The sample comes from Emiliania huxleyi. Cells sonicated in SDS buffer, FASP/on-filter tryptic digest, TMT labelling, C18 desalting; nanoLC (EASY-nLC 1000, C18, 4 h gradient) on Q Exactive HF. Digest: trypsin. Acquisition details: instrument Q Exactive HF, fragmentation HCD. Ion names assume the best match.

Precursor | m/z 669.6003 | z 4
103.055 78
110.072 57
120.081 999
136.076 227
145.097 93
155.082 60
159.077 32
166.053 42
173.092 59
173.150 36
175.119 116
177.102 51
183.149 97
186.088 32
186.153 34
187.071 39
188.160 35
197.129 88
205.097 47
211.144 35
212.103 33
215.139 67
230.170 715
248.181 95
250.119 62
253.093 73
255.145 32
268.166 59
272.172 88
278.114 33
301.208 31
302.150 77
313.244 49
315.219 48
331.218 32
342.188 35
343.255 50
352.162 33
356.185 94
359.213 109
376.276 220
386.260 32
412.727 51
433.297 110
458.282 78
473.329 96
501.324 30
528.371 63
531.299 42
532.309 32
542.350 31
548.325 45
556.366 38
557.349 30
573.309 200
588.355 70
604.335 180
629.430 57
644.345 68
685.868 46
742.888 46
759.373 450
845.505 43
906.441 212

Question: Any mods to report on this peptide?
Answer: Modified: yes (a TMT 6/10/11-plex tag on the N-terminus and a TMT 6/10/11-plex tag on K18).

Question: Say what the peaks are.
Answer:
120.081 → F immonium
136.076 → Y immonium
145.097 → internal TA-CO
155.082 → internal TA-H2O
159.077 → internal SA
173.092 → internal TA
175.119 → y1
186.088 → internal AN
187.071 → internal DA
197.129 → internal IT-H2O
215.139 → internal IT
230.170 → cleaved tag
250.119 → internal NY-CO
255.145 → y2-NH3
272.172 → y2
278.114 → internal NY
315.219 → y3++
331.218 → a1
359.213 → b1
458.282 → b2
532.309 → y7++
573.309 → b3
604.335 → y9++
629.430 → y3
644.345 → b4
685.868 → y10++
742.888 → y11++
759.373 → b5
845.505 → y5
906.441 → b6

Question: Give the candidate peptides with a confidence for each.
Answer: [TMT6plex]-EVDADFITANYGSAFSEK[TMT6plex]PR - 0.99